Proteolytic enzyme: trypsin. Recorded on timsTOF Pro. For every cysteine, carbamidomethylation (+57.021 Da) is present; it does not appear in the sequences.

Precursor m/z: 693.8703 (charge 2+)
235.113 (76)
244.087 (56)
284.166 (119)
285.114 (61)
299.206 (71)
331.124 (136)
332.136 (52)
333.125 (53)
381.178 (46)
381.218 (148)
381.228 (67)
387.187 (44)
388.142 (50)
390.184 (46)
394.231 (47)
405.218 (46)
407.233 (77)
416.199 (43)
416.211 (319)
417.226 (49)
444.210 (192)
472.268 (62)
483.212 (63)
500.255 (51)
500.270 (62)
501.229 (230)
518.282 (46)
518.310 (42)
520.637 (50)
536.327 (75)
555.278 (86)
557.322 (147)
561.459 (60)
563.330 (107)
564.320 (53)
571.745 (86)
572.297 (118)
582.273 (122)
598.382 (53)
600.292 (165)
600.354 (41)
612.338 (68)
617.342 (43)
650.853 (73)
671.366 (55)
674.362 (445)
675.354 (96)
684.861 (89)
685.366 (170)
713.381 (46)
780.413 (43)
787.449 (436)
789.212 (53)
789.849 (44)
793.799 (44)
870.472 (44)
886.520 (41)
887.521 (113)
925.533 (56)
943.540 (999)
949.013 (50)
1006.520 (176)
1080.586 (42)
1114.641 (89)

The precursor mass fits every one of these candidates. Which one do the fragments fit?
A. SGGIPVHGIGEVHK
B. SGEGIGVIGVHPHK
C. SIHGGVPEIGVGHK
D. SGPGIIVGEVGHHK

It's B: SGEGIGVIGVHPHK. The number of matched b and y ions is 0 for A, 15 for B, 0 for C and 0 for D.

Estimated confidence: 99%
Peak identities:
- y9, 943.540
- y6, 674.362
- y7, 787.449
- a5, 416.211
- b6, 501.229
- b5, 444.210
- b11, 1006.520
- parent-NH3^2+, 685.366
- b7, 600.292
- y11^2+, 557.322
- b4, 331.124
- b7-H2O, 582.273
- y2, 284.166
- a7, 572.297
- parent-H2O^2+, 684.861
- y3, 381.228
- b6-H2O, 483.212
- y9^2+, 472.268
- y4-H2O, 500.270
- y7^2+, 394.231
- y4, 518.282
- b8, 713.381
- y5, 617.342
- y8, 886.520